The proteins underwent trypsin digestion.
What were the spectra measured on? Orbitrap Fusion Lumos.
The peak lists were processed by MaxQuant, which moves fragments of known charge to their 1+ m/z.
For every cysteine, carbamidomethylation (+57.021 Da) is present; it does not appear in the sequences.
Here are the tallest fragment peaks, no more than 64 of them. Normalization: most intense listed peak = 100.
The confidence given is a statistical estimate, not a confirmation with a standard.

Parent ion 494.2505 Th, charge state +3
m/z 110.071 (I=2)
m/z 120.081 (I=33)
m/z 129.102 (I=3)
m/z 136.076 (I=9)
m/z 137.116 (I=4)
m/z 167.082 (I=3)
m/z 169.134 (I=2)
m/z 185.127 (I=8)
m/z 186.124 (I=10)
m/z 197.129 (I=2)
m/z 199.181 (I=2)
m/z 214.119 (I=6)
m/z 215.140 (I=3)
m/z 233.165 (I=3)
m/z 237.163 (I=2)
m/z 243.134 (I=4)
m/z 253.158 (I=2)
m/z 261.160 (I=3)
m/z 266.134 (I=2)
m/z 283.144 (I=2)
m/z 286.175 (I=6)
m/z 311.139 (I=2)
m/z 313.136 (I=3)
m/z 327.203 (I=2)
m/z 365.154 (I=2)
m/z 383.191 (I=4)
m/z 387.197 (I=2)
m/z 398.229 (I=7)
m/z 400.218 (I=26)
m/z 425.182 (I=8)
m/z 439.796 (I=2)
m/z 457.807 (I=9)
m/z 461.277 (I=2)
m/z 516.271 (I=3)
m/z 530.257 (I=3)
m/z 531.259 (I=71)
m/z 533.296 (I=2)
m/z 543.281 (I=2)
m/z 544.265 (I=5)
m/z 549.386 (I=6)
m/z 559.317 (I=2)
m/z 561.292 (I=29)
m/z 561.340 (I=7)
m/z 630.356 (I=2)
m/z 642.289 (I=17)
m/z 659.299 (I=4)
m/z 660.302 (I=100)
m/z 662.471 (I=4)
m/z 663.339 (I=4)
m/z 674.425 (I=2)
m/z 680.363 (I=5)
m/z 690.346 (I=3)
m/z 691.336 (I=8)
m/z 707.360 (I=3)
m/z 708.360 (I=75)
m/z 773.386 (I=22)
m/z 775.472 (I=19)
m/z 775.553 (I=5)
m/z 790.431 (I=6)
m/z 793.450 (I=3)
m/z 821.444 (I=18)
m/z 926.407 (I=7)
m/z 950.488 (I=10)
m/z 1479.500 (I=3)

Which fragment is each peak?
120.08 (F immonium), 136.08 (Y immonium), 185.13 (y1), 215.14 (internal LE-CO), 233.17 (internal FL-CO), 243.13 (internal LE), 261.16 (internal FL), 266.13 (y4 2+), 283.14 (internal FY-CO), 286.18 (y2), 311.14 (internal FY), 383.19 (y3-NH3), 387.20 (y6 2+), 398.23 (b3), 400.22 (y3), 425.18 (internal NFY), 531.26 (y4), 533.30 (a4), 543.28 (b4-H2O), 544.27 (b4-NH3), 561.29 (b4), 642.29 (y5-H2O), 660.30 (y5), 680.36 (a5), 690.35 (b5-H2O), 691.34 (b5-NH3), 708.36 (b5), 773.39 (y6), 793.45 (a6), 821.44 (b6), 950.49 (b7)

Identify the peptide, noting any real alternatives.
K(+8.01)NFYFLEMNTR(+10.01) - high, 99%

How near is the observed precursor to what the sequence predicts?
Referenced to the computed m/z of 494.2506, the error is -0.2 ppm.

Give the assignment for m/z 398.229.
The peak at m/z 398.229 comes from b3, that is, the first 3 residues (KNF), charge 1+.

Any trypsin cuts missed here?
None were missed.

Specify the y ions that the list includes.
y1, y2, y3, y4, y5 and y6.